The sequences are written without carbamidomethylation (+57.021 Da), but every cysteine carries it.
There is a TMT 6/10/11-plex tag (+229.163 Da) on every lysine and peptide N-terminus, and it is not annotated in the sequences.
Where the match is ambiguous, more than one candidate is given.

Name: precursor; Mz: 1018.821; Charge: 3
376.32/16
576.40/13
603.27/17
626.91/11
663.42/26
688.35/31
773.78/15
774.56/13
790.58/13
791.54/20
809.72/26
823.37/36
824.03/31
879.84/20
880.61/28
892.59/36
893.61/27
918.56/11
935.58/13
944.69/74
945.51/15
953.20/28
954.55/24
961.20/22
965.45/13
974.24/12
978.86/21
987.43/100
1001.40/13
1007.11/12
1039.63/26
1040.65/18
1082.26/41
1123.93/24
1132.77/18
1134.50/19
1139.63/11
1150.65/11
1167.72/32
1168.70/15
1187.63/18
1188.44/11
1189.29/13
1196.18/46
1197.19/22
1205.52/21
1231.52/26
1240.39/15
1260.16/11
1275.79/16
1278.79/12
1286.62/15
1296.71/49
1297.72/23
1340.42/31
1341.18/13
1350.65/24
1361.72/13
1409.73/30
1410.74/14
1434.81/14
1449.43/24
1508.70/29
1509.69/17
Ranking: {"SQSEEQSEASSEHLEQFTQSAEK": "99%"}
Modifications: only the fixed ones; Monoisotopic mass: 3053.4467 Da; Explained intensity: 57%; Bond coverage: 14 of 22; Protein match: Soluble lamin-associated protein of 75 kDa (Fam169a, Q5XG69); Residues: 604-626; Species: Mus musculus; Precursor neutral mass: 3053.441 Da; Residues whose order the peaks leave open: S1-Q6, S7-E8, S10-E12
Fragment matches: y1 376.32, y3 576.40, y4 663.42, y5 791.54, b13++ 823.37, b14++ 879.84, y6 892.59, b6 918.56, b15-H2O++ 935.58, b15++ 944.69, y15++ 961.20, b7-H2O 987.43, y7 1039.63, y7 M+1 1040.65, b17++ 1082.26, b18++ 1132.77, b8 1134.50, y8-NH3 1150.65, y8 1167.72, y8 M+1 1168.70, b19-H2O++ or b9-H2O 1187.63, b9 1205.52, b20++ 1240.39, b21++ 1275.79, y9 1296.71, y9 M+1 1297.72, b22++ 1340.42, y10 1409.73, y10 M+1 1410.74, b12 1508.70, b12 M+1 1509.69

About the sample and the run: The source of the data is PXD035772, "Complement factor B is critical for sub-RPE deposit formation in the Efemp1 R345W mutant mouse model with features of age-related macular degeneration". The sample was obtained from Mus musculus. Proteins were proteolysed with trypsin. Instrument = Orbitrap Fusion Lumos; fragmentation = CID. MS2 resolution: low (0.5 m/z tolerance).